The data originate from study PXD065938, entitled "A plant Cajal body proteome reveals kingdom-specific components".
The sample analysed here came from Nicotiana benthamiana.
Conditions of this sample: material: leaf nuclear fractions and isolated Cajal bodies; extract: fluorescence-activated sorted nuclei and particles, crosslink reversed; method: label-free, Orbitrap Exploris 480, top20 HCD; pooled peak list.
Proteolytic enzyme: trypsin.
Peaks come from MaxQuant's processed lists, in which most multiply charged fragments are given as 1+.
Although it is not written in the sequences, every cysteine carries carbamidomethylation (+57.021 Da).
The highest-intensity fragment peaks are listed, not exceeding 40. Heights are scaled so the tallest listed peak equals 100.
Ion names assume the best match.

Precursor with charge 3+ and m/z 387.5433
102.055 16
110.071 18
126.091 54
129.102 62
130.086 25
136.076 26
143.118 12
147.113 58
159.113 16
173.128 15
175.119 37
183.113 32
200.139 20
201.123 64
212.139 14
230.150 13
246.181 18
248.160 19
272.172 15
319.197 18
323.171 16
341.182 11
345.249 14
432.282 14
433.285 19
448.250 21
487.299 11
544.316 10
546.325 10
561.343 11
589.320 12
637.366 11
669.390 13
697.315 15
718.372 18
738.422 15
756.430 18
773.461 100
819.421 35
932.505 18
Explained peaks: 102.06 -> imm E, 129.10 -> y1-18, 130.09 -> y1-17, 147.11 -> y1, 201.12 -> a2, 718.37 -> y6, 819.42 -> y7, 932.51 -> y8
Peptide call: DIITAKDEQK - probable
Mods: none
Elemental formula: C49H85N13O19
Calculated monoisotopic mass: 1159.6085 Da
Explained intensity: 31%
Cleavages seen: 4 of 9
Protein: Small ribosomal subunit protein uS4c (rps4, Q3C1H5)
Neutral mass: 1159.608 Da
Residues the ladder does not order: D1-I2, A5-Q9